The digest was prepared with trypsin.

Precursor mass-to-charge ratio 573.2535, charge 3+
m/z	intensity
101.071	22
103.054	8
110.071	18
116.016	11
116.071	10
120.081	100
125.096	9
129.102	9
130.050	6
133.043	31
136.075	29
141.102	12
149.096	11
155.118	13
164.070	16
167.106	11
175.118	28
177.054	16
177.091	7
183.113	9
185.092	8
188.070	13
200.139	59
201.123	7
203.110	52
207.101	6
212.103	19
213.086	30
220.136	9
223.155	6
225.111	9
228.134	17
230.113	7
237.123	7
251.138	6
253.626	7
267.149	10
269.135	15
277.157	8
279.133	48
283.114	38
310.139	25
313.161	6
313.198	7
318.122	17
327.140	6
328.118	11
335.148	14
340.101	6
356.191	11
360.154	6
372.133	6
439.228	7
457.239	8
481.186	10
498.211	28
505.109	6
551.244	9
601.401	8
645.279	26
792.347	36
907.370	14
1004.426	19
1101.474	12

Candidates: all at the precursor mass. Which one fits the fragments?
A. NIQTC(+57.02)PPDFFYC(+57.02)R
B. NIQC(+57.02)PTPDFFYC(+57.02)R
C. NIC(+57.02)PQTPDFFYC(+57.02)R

Answer A: NIQTC(+57.02)PPDFFYC(+57.02)R. Count the b and y ions that match: 12 for A, 9 for B and 8 for C.

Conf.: secure, 99%
Fragment ions: {"Imm-F": 120.081, "a2": 200.139, "y5": 792.347, "Imm-C(cam)": 133.043, "int. PD": 213.086, "Imm-Y": 136.075, "y1": 175.118, "y3": 498.211, "y4": 645.279, "int. PPD": 310.139, "Imm-Q": 101.071, "int. QT-H2O": 212.103, "y7": 1004.426, "y2-NH3": 318.122, "b2": 228.134, "y2": 335.148, "y6": 907.370, "y8": 1101.474, "b3": 356.191, "y3-NH3": 481.186, "y8++": 551.244, "int. PD-CO": 185.092, "b4": 457.239, "int. QT": 230.113, "b4-H2O": 439.228, "int. PDF": 360.154}